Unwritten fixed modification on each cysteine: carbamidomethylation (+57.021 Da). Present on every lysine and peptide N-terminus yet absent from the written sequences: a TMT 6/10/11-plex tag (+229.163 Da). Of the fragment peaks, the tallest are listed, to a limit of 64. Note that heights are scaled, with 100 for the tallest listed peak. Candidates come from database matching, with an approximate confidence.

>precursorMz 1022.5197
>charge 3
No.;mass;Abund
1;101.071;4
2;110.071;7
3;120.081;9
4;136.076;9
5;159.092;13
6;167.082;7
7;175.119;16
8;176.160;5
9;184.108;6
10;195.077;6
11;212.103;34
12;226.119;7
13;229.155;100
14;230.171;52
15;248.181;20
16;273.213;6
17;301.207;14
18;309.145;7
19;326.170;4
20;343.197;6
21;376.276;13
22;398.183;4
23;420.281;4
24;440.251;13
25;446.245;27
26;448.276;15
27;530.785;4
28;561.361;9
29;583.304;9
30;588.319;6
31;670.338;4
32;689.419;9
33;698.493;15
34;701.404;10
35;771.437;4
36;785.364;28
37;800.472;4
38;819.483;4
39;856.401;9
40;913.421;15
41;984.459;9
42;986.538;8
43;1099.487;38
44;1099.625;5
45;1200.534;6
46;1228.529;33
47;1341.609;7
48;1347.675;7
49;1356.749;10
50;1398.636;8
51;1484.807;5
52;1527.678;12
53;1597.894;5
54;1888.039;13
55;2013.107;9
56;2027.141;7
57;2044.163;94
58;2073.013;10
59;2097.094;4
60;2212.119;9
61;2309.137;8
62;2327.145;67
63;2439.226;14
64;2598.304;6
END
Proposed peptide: AFLQGGQEATDIALLLRDLETSCSDI [55%]
Observed mass: 3064.537 Da
Peak annotations: 101.071 = imm Q | 120.081 = imm F | 230.171 = intact tag | 273.213 = a(1) | 301.207 = b(1) | 420.281 = a(2) | 448.276 = b(2) | 561.361 = b(3) | 689.419 = b(4) | 1347.675 = b(11) | 2027.141 = b(17)

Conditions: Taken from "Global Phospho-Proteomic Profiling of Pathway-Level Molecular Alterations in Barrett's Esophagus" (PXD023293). Biological source: Homo sapiens. Experimental condition: material: esophageal biopsy; multiplexed: Barrett's esophagus, paired adjacent normal and non-Barrett's control biopsies. The protease here was trypsin. The instrument used was Q Exactive HF-X. Peaks come from MaxQuant's processed lists, in which most multiply charged fragments are given as 1+.